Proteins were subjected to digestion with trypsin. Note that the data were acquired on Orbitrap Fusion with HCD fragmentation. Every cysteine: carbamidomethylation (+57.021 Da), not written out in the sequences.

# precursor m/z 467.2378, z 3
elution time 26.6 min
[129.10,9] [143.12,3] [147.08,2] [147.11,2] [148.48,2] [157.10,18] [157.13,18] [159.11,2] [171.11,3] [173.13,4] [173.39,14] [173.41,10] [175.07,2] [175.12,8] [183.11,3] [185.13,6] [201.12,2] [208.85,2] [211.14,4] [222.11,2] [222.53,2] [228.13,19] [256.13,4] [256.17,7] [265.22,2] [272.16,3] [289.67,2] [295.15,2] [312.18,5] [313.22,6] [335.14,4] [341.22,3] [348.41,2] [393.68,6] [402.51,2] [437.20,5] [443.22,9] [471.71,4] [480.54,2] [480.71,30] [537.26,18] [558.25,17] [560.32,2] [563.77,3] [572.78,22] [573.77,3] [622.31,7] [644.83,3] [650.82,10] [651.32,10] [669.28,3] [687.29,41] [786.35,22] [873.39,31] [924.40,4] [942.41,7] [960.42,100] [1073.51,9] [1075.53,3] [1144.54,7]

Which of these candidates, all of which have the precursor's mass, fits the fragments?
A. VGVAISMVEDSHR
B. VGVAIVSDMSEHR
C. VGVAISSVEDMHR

(C)

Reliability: very high, 99%
Matched peaks:
- y1, 175.12
- y2, 312.18
- y3, 443.22
- y3++, 222.11
- y4, 558.25
- y5, 687.29
- y6, 786.35
- y6++, 393.68
- y7, 873.39
- y7++, 437.20
- y8, 960.42
- y8++, 480.71
- y9, 1073.51
- y9++, 537.26
- y10, 1144.54
- y10++, 572.78
- y11++, 622.31
- y12++, 650.82
- b2, 157.10
- b3, 256.17
- y2-NH3, 295.15
- y5-H2O, 669.28
- y5-H2O++, 335.14
- y8-H2O, 942.41
- y8-H2O++, 471.71
- y10-H2O++, 563.77
- a2, 129.10
- internal VA-CO, 143.12
- internal SS-CO, 147.08
- internal AI-CO, 157.13
- internal VA, 171.11
- internal IS-CO, 173.13
- internal SS, 175.07
- internal IS-H2O, 183.11
- internal AI, 185.13
- internal IS, 201.12
- internal GVA, 228.13
- internal AIS, 272.16
- internal GVAI, 341.22
- y12++ 13C, 651.32